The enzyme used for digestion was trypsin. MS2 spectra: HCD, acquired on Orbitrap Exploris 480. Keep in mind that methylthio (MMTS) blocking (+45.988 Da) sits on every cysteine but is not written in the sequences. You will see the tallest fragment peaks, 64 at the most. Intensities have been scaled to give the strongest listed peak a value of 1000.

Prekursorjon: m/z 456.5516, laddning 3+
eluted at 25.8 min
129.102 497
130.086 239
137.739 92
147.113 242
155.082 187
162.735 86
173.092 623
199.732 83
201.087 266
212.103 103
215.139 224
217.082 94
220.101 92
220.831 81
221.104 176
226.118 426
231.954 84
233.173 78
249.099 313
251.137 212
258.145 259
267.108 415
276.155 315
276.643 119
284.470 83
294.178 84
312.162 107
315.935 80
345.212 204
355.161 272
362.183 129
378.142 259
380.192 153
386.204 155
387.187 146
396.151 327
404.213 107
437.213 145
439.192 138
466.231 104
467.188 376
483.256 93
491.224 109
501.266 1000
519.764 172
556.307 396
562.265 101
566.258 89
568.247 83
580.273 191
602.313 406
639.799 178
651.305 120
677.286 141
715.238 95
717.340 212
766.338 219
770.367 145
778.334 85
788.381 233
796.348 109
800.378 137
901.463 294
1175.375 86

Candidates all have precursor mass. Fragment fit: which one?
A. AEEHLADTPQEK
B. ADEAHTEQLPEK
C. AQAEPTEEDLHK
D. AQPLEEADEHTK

Answer: A
b and y ions with a match: 15 for A, 2 for B, 2 for C and 1 for D.

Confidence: 99%
What each peak is: 147.113 y1, 276.155 y2, 404.213 y3, 501.266 y4, 251.137 y4++, 602.313 y5, 717.340 y6, 788.381 y7, 901.463 y8, 519.764 y9++, 201.087 b2, 467.188 b4, 580.273 b5, 651.305 b6, 766.338 b7, 129.102 y1-H2O, 130.086 y1-NH3, 258.145 y2-H2O, 386.204 y3-H2O, 387.187 y3-NH3, 483.256 y4-H2O, 770.367 y7-H2O, 639.799 y11-H2O++, 562.265 b5-H2O, 173.092 a2, 439.192 a4, 217.082 int DT, 226.118 int PQ, 249.099 int EH-H2O, 267.108 int EH, 355.161 int PQE, 362.183 int EHL-H2O, 378.142 int EEH-H2O, 380.192 int EHL, 396.151 int EEH, 437.213 int HLAD